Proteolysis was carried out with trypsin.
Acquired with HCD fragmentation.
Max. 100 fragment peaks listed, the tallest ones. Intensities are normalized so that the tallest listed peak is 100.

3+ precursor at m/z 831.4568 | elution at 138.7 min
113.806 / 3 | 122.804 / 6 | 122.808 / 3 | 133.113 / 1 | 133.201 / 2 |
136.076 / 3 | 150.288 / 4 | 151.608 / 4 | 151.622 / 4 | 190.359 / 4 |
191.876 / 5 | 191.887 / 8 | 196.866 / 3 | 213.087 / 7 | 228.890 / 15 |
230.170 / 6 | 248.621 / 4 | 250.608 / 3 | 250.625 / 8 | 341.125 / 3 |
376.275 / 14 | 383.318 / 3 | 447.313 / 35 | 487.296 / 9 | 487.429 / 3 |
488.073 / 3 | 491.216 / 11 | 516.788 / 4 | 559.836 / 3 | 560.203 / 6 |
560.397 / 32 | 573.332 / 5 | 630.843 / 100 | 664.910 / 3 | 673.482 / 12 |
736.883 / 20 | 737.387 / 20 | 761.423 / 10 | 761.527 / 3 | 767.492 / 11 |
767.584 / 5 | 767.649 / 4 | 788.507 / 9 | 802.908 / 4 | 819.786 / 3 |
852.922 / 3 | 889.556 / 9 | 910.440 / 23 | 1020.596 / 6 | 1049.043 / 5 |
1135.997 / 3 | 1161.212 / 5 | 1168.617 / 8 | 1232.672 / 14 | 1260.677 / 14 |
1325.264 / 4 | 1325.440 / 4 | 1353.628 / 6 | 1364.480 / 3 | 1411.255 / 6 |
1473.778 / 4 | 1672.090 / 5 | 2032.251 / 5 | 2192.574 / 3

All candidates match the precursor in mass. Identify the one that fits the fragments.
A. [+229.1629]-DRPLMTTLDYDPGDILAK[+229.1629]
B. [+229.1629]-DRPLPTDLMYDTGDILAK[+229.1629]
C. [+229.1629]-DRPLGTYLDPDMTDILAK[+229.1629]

C fits best. b and y ions matched: 7 for A, 7 for B and 15 for C.

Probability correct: 0.99
Ion assignments: 136.076 -> imm Y | 213.087 -> internal-DP | 230.170 -> whole tag | 376.275 -> y1+ | 447.313 -> y2+ | 516.788 -> b7++ | 560.203 -> internal-PDMTD | 560.397 -> y3+ | 573.332 -> b8++ | 630.843 -> b9++ | 673.482 -> y4+ | 736.883 -> b11++ | 737.387 -> b11++ isotope | 788.507 -> y5+ | 852.922 -> b13++ | 889.556 -> y6+ | 910.440 -> b14++ | 1020.596 -> y7+ | 1232.672 -> y9+ | 1260.677 -> b9+